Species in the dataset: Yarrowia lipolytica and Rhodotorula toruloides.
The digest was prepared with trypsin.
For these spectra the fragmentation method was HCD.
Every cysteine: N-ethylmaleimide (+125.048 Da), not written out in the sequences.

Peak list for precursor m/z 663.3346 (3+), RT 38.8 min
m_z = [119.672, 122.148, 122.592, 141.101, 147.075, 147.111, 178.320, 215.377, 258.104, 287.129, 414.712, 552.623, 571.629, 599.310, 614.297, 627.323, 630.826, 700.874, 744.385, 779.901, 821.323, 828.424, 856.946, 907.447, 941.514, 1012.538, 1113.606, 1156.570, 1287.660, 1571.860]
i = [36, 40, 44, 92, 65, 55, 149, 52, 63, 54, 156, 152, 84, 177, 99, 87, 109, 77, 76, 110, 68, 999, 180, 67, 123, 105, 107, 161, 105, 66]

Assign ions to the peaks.
- 147.11: y1+ +K
- 828.42: y8+
- 414.71: y8++
- 941.51: y9+ +L
- 1012.54: y10+ +A
- 1113.61: y11+ +T
- 1287.66: y13+ +SS
- 700.87: y14++ +L
- 744.39: y15++ +S
- 779.90: y16++ +A
- 856.95: y18++ +GP
- 571.63: y18+++
- 258.10: b3-H2O+
- 147.08: a2+

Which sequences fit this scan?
{"SSTGPASLSSTALPSHTSATK": "very strong"}